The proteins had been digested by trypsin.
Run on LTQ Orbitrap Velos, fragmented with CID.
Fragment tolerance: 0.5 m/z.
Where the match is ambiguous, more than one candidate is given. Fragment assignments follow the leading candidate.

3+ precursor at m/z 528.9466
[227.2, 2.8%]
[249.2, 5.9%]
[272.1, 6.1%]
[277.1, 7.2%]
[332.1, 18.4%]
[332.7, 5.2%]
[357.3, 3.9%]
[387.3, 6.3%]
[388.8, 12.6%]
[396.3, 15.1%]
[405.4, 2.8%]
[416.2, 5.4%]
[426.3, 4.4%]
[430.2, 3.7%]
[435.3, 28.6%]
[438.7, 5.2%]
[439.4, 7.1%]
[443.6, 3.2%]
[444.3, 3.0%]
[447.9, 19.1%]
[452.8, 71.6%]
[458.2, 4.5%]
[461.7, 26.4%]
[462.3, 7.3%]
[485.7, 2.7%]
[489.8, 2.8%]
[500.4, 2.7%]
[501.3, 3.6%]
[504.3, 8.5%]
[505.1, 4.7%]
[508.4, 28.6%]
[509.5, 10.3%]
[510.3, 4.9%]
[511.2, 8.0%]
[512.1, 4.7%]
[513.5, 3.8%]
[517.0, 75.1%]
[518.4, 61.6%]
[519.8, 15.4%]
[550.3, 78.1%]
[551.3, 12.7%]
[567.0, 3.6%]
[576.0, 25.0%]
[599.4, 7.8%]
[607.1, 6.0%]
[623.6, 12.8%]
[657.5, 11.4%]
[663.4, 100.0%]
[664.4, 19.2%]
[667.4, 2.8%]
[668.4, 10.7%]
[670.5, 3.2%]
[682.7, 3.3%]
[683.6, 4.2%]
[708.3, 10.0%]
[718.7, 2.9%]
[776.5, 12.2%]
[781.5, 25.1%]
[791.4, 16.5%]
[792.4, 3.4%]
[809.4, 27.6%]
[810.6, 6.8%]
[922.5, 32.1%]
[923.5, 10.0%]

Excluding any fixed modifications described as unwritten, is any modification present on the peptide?
None.

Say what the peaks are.
435.3 is y(3), 550.3 is y(4), 663.4 is y(5), 332.1 is y(5)++, 776.5 is y(6), 388.8 is y(6)++, 439.4 is y(7)++, 489.8 is y(8)++, 357.3 is b(3), 444.3 is b(4), 708.3 is b(6), 809.4 is b(7), 405.4 is b(7)++, 922.5 is b(8), 461.7 is b(8)++, 518.4 is b(9)++, 576.0 is b(10)++, 657.5 is b(11)++, 426.3 is b(4)-H2O, 791.4 is b(7)-H2O, 396.3 is b(7)-H2O++, 452.8 is b(8)-H2O++, 551.3 is y(4) isotope, 810.6 is b(7) isotope, 923.5 is b(8) isotope

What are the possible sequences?
1. KEVSYTTIIDYPR [99%]

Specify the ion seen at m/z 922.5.
The peak at m/z 922.5 is assigned to b(8), which represents the first 8 residues (KEVSYTTI), charge 1+.

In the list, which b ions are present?
b3, b4, b6, b7, b8, b9, b10 and b11.

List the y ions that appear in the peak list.
y3, y4, y5, y6, y7 and y8.

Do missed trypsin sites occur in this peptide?
n = 1; after K1.